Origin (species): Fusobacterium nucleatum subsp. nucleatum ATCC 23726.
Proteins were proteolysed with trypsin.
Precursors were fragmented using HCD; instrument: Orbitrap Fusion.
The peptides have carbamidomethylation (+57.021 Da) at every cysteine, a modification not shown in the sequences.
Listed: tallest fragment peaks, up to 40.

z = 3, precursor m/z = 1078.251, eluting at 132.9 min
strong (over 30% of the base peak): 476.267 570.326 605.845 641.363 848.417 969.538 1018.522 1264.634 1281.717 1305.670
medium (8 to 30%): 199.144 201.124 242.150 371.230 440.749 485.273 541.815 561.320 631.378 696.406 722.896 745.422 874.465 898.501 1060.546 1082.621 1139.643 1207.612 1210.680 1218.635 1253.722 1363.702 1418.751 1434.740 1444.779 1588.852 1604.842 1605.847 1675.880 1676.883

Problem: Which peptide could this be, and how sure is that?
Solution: RPTVLETTALGAAYLAGLAVGFWENKNEIK
Posterior probability: 99%
Other contenders: none

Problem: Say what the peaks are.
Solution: 631.378: y5+, 745.422: y6+, 874.465: y7+, 1060.546: y8+, 1207.612: y9+, 1264.634: y10+, 1363.702: y11+, 1434.740: y12+, 1604.842: y14+, 1675.880: y15+, 696.406: b6+, 898.501: b8+, 969.538: b9+, 485.273: b9++, 1082.621: b10+, 541.815: b10++, 1139.643: b11+, 570.326: b11++, 1210.680: b12+, 605.845: b12++, 1281.717: b13+, 641.363: b13++, 1444.779: b14+, 722.896: b14++, 371.230: y3-H2O+, 440.749: b8-H2O++, 476.267: b9-H2O++, 561.320: b11-H2O++, 1253.722: a13+, 201.124: int TV, 242.150: int ALG, 1605.847: y14+ iso1, 1676.883: y15+ iso1
Likely interfering peptide: VVVTGLGLISSLGIGLEESWK (2+), giving 199.144: b2+, 848.417: y7+, 1018.522: y9+, 1218.635: y11+, 1305.670: y12+, 1418.751: y13+, 1588.852: y15+